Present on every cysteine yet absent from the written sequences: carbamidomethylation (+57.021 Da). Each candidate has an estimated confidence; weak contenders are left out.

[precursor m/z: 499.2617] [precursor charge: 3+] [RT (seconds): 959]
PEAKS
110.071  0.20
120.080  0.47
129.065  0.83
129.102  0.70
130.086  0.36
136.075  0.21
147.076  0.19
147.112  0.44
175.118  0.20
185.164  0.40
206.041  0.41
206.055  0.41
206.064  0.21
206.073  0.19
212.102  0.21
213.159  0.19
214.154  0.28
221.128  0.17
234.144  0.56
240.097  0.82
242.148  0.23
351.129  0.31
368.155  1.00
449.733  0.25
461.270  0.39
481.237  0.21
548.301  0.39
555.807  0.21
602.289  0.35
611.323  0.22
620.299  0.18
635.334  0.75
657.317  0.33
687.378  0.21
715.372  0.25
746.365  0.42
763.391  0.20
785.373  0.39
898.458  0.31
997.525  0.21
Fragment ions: nothing assigned
First choice: no peptide assigned

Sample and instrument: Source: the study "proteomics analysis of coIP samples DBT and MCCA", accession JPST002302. Sample species: Mus musculus. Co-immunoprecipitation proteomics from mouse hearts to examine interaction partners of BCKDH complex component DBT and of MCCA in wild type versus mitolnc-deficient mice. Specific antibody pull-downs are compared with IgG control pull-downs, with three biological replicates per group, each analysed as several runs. Sample details: genotype: wild type; treatment: anti-DBT antibody pull-down. Protein cleavage by trypsin. Spectra from Q Exactive, fragmentation method HCD.